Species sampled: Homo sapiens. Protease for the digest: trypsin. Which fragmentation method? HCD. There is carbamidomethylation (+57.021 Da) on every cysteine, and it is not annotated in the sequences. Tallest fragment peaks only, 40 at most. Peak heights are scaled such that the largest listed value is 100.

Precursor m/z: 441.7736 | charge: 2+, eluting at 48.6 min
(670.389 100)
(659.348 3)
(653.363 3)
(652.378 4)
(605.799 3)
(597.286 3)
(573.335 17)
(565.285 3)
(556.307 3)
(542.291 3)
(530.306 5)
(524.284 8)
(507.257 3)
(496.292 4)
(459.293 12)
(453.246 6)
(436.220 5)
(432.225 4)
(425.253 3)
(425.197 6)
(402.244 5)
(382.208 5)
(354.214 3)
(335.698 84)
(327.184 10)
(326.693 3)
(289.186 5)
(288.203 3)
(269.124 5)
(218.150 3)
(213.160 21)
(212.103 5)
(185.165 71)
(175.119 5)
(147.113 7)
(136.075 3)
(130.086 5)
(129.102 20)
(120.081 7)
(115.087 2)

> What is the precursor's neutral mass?
The neutral mass is 881.533 Da, from (m/z − 1.00728) × 2.

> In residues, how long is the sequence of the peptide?
Length: 9 residues.

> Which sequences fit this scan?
{"VLPNGLAAK": "firm"}

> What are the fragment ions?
{"y7": 670.389, "y7 2+": 335.698, "a2": 185.165, "b2": 213.160, "y1-H2O": 129.102, "y6": 573.335, "y5": 459.293, "y7-NH3 2+": 327.184, "int(PNGLAA)": 524.284, "y1": 147.113, "int(PNGLA)": 453.246, "y3": 289.186, "int(PN)": 212.103, "int(LPNG)": 382.208, "int(PNG)": 269.124, "y1-NH3": 130.086, "y7-NH3": 653.363, "y6-NH3": 556.307, "y2": 218.150}

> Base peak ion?
m/z 670.389 is y7: the last 7 residues (PNGLAAK), charge 1+.

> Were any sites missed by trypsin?
The peptide contains none.

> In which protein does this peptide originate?
Serine/threonine-protein kinase PAK 6 (PAK6, Q9NQU5), residues 168 to 176.

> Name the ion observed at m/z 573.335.
m/z 573.335 is labelled y6, which refers to the last 6 residues (NGLAAK), charge 1+.